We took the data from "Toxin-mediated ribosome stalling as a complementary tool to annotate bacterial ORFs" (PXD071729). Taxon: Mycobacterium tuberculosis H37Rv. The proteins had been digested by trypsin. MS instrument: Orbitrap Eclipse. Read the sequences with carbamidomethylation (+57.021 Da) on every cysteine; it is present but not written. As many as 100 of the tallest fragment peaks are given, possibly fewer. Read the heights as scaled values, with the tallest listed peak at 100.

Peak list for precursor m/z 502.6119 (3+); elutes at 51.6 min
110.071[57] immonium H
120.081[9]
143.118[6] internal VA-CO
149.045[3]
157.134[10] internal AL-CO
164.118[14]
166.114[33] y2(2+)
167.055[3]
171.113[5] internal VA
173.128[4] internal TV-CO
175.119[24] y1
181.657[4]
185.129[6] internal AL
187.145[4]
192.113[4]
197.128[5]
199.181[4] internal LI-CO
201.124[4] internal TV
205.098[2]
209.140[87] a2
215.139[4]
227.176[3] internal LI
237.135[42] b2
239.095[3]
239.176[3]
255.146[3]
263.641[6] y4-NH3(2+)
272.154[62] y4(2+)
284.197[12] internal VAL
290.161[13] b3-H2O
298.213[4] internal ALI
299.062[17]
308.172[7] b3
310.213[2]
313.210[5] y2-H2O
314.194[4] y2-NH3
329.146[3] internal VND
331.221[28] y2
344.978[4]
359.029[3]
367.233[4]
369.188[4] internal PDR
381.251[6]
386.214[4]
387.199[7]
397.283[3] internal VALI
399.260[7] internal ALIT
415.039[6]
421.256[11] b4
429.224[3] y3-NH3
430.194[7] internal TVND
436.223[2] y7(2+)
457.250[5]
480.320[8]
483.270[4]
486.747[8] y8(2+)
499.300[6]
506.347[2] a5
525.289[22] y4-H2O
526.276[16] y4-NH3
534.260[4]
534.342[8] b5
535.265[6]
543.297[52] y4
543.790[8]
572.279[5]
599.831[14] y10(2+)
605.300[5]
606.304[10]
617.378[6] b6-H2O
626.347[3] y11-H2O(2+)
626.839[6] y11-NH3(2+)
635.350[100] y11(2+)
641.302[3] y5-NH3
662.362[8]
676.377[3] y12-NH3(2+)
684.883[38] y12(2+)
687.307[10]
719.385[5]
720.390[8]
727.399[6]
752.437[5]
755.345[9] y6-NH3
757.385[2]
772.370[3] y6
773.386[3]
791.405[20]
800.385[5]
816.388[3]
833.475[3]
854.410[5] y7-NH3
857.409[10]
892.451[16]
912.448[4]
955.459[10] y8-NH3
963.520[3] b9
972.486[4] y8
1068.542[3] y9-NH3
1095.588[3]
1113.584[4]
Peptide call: HVALITVNDPDRR [confident, 99%]
Elemental formula: C64H108N22O20
Mass error: +1.9 ppm
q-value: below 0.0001
Protein: Probable enoyl-CoA hydratase EchA14 (echA14, P9WNN5)
Protein positions: 14-26
Protein's organism: Mycobacterium tuberculosis
Precursor neutral mass: 1504.814 Da
Probably co-isolated: ITEYLNPR (2+), giving b2 215.14, y3 386.21, y4 499.30, y5 662.36, y6 791.41, y7 892.45